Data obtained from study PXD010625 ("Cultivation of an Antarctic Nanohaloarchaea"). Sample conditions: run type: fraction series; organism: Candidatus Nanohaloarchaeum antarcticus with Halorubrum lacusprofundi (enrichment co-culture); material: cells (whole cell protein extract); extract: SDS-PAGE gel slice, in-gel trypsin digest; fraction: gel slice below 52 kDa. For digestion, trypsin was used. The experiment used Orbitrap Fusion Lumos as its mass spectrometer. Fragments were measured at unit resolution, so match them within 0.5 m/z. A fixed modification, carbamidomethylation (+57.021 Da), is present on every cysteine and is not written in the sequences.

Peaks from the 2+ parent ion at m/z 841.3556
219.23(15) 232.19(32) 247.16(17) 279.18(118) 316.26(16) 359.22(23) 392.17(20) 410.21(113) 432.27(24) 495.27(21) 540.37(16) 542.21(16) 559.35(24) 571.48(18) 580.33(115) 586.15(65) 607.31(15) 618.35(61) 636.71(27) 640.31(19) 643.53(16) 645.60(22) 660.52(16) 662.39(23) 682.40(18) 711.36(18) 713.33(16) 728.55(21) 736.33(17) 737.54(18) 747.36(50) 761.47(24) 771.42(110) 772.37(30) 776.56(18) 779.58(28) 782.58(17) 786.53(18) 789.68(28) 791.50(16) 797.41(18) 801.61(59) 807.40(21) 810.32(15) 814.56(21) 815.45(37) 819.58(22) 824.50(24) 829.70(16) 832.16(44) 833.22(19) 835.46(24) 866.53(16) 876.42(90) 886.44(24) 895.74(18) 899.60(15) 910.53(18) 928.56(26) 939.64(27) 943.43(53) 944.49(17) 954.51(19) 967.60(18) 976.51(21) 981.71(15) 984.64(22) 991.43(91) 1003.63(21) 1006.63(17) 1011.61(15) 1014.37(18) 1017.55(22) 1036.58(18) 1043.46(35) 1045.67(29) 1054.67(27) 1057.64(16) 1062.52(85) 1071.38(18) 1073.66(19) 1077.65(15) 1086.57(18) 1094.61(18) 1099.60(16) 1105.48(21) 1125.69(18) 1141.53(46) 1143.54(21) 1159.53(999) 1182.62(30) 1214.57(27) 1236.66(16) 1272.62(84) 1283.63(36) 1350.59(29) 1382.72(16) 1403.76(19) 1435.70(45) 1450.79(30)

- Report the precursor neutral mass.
  1680.697 Da; that is (m/z − 1.00728) times 2.

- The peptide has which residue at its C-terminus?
  That is arginine (R).

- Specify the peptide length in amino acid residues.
  The peptide has 15 residues.

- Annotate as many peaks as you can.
  232.19 [y2]; 432.27 [y4]; 618.35 [y6]; 747.36 [y7]; 876.42 [y8]; 991.43 [y9]; 1062.52 [y10]; 1159.53 [y11]; 580.33 [y11 2+]; 1272.62 [y12]; 279.18 [b2]; 410.21 [b3]; 1141.53 [y11-H2O]; 392.17 [b3-H2O]; 495.27 [a4]

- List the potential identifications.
  YDMLPADEEGEAEGR [99%]